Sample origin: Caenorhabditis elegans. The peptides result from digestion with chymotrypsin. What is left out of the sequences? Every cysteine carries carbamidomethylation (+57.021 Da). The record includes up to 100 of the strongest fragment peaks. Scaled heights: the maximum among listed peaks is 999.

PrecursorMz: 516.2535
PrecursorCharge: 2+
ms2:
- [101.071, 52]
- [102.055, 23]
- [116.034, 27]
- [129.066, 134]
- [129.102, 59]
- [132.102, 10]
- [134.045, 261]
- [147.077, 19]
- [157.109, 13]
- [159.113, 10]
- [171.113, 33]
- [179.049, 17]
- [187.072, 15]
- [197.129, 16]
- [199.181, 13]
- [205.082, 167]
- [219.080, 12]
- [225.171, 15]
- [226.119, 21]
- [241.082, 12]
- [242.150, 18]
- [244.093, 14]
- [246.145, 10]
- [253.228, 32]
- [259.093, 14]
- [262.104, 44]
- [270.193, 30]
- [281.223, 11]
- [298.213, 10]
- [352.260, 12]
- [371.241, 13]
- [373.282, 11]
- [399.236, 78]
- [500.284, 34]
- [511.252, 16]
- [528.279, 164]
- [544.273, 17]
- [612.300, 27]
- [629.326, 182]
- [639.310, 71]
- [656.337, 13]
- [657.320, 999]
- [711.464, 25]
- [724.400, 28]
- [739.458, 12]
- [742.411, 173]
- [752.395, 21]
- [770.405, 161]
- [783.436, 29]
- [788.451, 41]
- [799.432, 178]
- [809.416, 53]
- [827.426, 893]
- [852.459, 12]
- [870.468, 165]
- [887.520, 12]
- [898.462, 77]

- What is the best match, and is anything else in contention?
  1. RIEEELGAD	0.99

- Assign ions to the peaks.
  int GA-CO: 101.07
E immonium: 102.06
y1-H2O: 116.03
int GA: 129.07
y1: 134.05
int LG: 171.11
y2-H2O: 187.07
y2: 205.08
int EE-H2O: 241.08
int LGA: 242.15
y3-H2O: 244.09
int EE: 259.09
y3: 262.10
b2: 270.19
a3: 371.24
b3: 399.24
a4: 500.28
b4-NH3: 511.25
b4: 528.28
a5: 629.33
b5-H2O: 639.31
b5: 657.32
a6: 742.41
b6-H2O: 752.40
b6: 770.41
a7: 799.43
b7-H2O: 809.42
b7: 827.43
a8: 870.47
b8: 898.46

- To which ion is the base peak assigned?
  The ion b5 accounts for m/z 657.320: the first 5 residues (RIEEE), charge 1+.

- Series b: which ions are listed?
  b2, b3, b4, b5, b6, b7 and b8.